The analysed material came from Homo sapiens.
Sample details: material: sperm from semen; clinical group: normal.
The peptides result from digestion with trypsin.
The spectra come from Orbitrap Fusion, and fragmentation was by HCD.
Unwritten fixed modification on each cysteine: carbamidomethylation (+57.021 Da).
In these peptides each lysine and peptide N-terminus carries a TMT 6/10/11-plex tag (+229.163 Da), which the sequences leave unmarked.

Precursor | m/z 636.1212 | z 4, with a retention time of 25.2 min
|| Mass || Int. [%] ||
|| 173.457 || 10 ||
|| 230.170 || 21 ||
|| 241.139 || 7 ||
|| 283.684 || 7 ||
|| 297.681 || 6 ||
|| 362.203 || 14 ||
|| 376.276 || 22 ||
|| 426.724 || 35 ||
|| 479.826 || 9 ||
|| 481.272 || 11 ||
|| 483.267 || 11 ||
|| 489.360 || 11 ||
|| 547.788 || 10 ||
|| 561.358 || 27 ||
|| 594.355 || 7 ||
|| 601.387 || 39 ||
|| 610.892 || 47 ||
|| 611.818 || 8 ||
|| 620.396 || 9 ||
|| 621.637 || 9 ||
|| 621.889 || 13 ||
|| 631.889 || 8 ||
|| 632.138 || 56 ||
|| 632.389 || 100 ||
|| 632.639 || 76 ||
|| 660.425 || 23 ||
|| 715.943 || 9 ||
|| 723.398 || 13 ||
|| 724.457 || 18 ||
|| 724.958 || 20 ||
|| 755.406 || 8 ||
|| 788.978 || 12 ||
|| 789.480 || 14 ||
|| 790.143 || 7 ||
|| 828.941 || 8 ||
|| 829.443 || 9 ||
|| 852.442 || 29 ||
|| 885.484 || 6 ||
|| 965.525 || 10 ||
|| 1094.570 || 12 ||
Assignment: HNLEELEQVVYKPQK
Match probability: 0.99
Mods: only the fixed ones
Molecular formula: C107[13C]12H192N25[15N]3O32
Precursor error: -0.6 ppm
Intensity explained: 57%
Protein: Antiviral innate immune response receptor RIG-I (RIGI, O95786)
Position in protein: 444-458
Order not fixed by the main ion series: H1-N2, P13-Q14
Peak labels: y6^2 at 610.892, y3 at 601.387, b5^2 at 426.724, b5 at 852.442, y5^2 at 561.358, y7^2 at 660.425, y1 at 376.276, cleaved tag at 230.170, y8^2 M+1 at 724.958, y8^2 at 724.457, b4^2 at 362.203, y9^2 M+1 at 789.480, b4 at 723.398, b7 at 1094.570, y9^2 at 788.978, b6^2 at 483.267, b2 at 481.272, b7^2 at 547.788, b6 at 965.525, y4^2 at 479.826, y8-17^2 at 715.943, int(VYK) at 620.396, b8^2 at 611.818, b2^2 at 241.139, b3 at 594.355, b3^2 at 297.681